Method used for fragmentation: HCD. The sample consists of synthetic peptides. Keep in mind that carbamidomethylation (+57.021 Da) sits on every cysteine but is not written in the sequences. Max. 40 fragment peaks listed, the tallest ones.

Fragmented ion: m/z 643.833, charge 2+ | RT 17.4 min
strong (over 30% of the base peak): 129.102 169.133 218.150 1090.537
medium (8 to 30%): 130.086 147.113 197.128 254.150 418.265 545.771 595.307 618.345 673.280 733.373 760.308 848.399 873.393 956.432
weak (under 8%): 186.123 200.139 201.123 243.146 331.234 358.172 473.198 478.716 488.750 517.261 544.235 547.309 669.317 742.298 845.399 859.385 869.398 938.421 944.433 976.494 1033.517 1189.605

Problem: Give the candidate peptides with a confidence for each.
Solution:
1. PVGGKDDAESLAK [0.99]

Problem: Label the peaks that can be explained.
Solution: 129.102 y1-H2O | 130.086 y1-NH3 | 147.113 y1 | 169.133 a2 | 186.123 int(GK) | 197.128 b2 | 200.139 y2-H2O | 201.123 y2-NH3 | 218.150 y2 | 243.146 int(GGK) | 254.150 b3 | 331.234 y3 | 358.172 int(GGKD) | 418.265 y4 | 478.716 b10++ | 488.750 y9++ | 517.261 y10++ | 545.771 y11++ | 547.309 y5 | 595.307 y12++ | 618.345 y6 | 669.317 b7 | 733.373 y7 | 848.399 y8 | 869.398 b9 | 938.421 b10-H2O | 956.432 b10 | 976.494 y9 | 1033.517 y10 | 1090.537 y11 | 1189.605 y12

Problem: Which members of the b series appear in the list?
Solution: b2, b3, b7, b9 and b10.